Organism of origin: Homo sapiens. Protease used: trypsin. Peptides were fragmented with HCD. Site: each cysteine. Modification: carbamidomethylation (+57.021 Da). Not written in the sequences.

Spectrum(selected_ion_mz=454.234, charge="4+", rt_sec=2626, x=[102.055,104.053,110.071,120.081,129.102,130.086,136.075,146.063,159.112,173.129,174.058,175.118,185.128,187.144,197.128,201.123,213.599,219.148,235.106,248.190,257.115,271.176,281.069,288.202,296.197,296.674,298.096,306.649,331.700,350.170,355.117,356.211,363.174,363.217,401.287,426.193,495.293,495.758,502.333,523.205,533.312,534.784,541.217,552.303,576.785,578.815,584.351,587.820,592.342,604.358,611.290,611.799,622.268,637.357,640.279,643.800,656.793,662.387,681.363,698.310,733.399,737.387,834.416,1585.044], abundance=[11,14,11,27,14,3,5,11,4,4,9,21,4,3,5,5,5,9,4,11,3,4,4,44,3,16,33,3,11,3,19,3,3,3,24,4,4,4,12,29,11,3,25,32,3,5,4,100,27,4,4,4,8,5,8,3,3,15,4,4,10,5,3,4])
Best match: CHGVSVALRGDCTILR (99%)
PTMs: only the fixed ones; Formula: C74H128N26O23S2; Species: Homo sapiens; Observed mass: 1812.907 Da; Order not shown by the fragments: C1-H2, V4-S5, G10-D11
Explained peaks: 110.07 is Imm-H; 175.12 is y1+; 185.13 is int AL; 271.18 is y2-NH3+; 288.20 is y2+; 298.10 is b2+; 355.12 is b3+; 401.29 is y3+; 495.76 is y8++; 502.33 is y4+; 523.21 is b5-H2O+; 541.22 is b5+; 552.30 is y9++; 576.79 is b11++; 578.82 is y10-H2O++; 587.82 is y10++; 622.27 is b6-H2O+; 637.36 is y11++; 640.28 is b6+; 656.79 is b12++; 698.31 is b13-H2O++; 834.42 is y7+